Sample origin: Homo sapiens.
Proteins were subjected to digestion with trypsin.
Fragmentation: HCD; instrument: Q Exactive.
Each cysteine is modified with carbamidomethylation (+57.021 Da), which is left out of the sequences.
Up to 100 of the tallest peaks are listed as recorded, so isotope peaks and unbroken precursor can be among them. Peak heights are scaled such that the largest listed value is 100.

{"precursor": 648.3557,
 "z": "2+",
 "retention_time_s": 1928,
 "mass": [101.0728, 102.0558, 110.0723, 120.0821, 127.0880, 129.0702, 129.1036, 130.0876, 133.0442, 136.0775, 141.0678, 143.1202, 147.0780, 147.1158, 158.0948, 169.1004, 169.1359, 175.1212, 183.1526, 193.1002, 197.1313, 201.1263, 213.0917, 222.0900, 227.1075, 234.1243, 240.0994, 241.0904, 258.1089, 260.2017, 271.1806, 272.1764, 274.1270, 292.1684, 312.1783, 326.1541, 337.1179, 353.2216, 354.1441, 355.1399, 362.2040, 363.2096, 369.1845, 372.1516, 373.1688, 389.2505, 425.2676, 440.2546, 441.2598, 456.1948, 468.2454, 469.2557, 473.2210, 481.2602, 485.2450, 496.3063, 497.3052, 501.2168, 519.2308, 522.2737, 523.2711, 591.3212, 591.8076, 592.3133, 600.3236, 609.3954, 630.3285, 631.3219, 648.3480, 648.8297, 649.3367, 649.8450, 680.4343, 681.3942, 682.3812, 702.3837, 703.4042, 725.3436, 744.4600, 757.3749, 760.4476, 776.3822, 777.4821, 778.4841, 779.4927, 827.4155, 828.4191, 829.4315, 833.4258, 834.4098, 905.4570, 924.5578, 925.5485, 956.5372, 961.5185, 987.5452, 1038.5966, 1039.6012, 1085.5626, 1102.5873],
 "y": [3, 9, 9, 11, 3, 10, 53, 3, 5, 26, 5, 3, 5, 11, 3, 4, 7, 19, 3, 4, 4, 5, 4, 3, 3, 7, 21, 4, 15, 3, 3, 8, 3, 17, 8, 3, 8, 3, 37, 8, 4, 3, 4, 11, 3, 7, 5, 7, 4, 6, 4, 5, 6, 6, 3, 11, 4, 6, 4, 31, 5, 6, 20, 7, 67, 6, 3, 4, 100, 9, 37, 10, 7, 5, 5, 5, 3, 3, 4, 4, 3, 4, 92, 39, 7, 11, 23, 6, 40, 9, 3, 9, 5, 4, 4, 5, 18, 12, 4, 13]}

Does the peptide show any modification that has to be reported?
No, there is none to report.

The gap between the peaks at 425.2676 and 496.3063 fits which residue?
Spacing 71.0387 -> alanine (A), residue mass 71.0371.

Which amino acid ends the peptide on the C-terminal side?
It is arginine (R).

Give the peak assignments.
175.1212 y_1 +R | 312.1783 y_2 +H | 425.2676 y_3 +I | 496.3063 y_4 +A | 609.3954 y_5 +I | 680.4343 y_6 +A | 777.4821 y_7 +P | 389.2505 y_7(2+) | 924.5578 y_8 +F | 1038.5966 y_9 +N | 258.1089 b_2 +EQ | 372.1516 b_3 +N | 519.2308 b_4 +F | 158.0948 y_1-NH3 | 760.4476 y_7-NH3 | 240.0994 b_2-H2O | 354.1441 b_3-H2O | 501.2168 b_4-H2O | 102.0558 a_1 | 353.2216 internal-PAIA | 101.0728 Imm-Q | 110.0723 Imm-H | 120.0821 Imm-F | 497.3052 y_4 isotope | 778.4841 y_7 isotope | 779.4927 y_7 2nd isotope | 1039.6012 y_9 isotope

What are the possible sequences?
EQNFPAIAIHR
Probability correct: 99%

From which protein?
ATP-dependent RNA helicase DDX39A (DDX39A, O00148), residues 308 to 318; it is shared, with other genes numbering 1.